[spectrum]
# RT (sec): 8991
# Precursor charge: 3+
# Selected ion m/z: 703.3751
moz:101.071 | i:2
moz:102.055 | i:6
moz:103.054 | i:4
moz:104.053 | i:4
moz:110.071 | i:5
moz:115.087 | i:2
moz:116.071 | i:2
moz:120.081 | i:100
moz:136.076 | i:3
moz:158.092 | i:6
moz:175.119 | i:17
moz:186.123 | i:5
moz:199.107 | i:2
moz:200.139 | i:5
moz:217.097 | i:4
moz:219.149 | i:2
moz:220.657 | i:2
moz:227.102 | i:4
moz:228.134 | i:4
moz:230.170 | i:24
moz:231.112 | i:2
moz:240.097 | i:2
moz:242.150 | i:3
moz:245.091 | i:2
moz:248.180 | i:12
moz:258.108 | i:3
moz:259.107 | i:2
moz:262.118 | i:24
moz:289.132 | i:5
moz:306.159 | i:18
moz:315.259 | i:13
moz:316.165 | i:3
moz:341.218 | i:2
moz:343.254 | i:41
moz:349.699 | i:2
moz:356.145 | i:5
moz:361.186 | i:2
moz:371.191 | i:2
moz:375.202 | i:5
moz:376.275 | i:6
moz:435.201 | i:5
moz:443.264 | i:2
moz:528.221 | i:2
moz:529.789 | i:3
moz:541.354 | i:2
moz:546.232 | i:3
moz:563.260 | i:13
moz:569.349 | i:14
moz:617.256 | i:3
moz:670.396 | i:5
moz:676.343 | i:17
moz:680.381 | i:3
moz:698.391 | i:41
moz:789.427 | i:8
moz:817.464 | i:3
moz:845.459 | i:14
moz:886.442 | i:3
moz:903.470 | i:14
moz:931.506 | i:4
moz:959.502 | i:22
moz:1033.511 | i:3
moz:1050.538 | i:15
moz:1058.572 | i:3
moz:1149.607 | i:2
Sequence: (tmt)-IPEEFNVFNLIQEMR (confident)
Modifications: a TMT 6/10/11-plex tag on the N-terminus
Calculated mass: 2107.0975 Da
Precursor mass error: +2.8 ppm
Intensity explained: 88%
Cleavages seen: 13 of 14
Species: Mus musculus
Precursor neutral mass: 2107.103 Da
Order not fixed by the main ion series: P2-E3
Ion assignments:
imm(Q) 101.071
imm(E) 102.055
imm(M) 104.053
imm(F) 120.081
y1-NH3 158.092
y1 175.119
internal PE-CO 199.107
internal NL-CO 200.139
internal PE 227.102
internal NL 228.134
whole tag 230.170
internal QE-H2O 240.097
internal IQ 242.150
internal QE 258.108
internal FN 262.118
y2-NH3 289.132
y2 306.159
a1 315.259
internal NLI 341.218
b1 343.254
internal PEE 356.145
internal FNV 361.186
internal IQE 371.191
internal FNL 375.202
y3 435.201
a3 541.354
y4-NH3 546.232
y4 563.260
b3 569.349
internal PEEFN 617.256
a4 670.396
y5 676.343
b4-H2O 680.381
b4 698.391
y6 789.427
a5 817.464
b5 845.459
y7-NH3 886.442
y7 903.470
a6 931.506
b6 959.502
y8-NH3 1033.511
y8 1050.538
b7 1058.572
y9 1149.607

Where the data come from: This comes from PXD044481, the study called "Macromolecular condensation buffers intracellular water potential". The sample comes from Mus musculus. Experimental condition: material: primary lung fibroblasts; tmt channels: control, hypoosmotic, hyperosmotic, low temperature, high temperature (duplicates) mixed in one run. Proteolytic enzyme: trypsin. Which instrument and fragmentation? Q Exactive and HCD.